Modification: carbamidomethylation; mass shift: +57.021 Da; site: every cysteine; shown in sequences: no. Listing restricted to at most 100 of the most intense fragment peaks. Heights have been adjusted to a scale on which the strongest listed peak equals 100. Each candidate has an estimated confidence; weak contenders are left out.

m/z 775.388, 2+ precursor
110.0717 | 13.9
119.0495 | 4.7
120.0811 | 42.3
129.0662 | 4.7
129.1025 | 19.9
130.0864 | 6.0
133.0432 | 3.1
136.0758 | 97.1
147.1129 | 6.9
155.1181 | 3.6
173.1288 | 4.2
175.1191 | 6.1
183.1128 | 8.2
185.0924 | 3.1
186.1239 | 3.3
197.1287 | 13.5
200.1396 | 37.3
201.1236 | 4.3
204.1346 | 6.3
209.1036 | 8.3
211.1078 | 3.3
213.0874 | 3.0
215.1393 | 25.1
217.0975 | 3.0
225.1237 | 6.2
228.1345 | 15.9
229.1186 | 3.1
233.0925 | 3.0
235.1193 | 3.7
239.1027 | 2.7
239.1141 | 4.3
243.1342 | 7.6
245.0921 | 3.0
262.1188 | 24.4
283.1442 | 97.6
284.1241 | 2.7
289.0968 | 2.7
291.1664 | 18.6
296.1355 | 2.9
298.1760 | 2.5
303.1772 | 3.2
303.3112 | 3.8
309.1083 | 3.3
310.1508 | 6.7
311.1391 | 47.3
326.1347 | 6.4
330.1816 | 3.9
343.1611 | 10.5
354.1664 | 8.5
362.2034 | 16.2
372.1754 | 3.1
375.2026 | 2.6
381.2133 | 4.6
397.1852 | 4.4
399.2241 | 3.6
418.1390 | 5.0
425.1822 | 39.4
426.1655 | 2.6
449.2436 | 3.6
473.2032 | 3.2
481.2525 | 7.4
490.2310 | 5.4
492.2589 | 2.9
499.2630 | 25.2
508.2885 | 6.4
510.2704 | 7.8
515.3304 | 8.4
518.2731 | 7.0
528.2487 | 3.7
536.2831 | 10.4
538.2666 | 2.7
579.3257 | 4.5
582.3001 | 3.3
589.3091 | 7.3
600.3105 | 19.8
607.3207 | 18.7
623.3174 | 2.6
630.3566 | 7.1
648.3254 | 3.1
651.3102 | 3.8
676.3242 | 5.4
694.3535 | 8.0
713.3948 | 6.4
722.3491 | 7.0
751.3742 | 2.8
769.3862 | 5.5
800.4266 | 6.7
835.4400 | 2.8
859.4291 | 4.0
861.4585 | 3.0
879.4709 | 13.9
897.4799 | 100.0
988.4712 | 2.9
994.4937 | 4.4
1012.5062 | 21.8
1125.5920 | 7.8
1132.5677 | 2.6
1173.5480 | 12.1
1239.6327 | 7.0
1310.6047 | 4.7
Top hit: YFNIDPSLTHASGK
Chance of being right: 0.99
Alternative assignments: n/a
Formula: C70H104N18O22
Bonds covered: 12 of 13
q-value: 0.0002
Organism: Mus musculus
Measured neutral mass: 1548.761 Da
Ions assigned: 897.48 y9, 283.14 a2, 136.08 immonium Y, 311.14 b2, 120.08 immonium F, 425.18 b3, 200.14 int. NI-CO, 499.26 y5, 215.14 int. LT, 262.12 int. FN, 1012.51 y10, 129.10 y1-H2O, 600.31 y6, 607.32 int. PSLTHA, 291.17 y3, 362.20 y4, 228.13 int. NI, 110.07 immonium H, 879.47 y9-H2O, 197.13 int. LT-H2O, 343.16 int. NID, 536.28 int. PSLTH, 209.10 int. HA, 183.11 int. SL-H2O, 510.27 a4, 1125.59 y11, 481.25 y5-H2O, 1239.63 y12, 147.11 y1, 800.43 y8, 310.15 int. THA, 713.39 y7, 204.13 y2, 130.09 y1-NH3, 490.23 int. FNID, 994.49 y10-H2O, 397.19 a3, 201.12 int. SL, 239.11 int. TH, 173.13 int. SL-CO, 399.22 int. PSLT, 449.24 y9²⁺, 186.12 y2-H2O, 582.30 y6-H2O, 229.12 int. ID, 185.09 int. PS, 213.09 int. DP, 296.14 int. HAS, 538.27 b4, 375.20 int. FNI, 298.18 int. PSL

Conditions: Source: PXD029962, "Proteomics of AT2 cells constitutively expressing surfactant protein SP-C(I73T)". The sample was taken from Mus musculus. Recorded for this sample: strain: C57BL/6J; material: isolated lung alveolar type 2 cells; genotype: Sftpc I73T knock-in (I73T/CreERT). Protein digestion was performed with trypsin. Instrument = Q Exactive HF; fragmentation = HCD.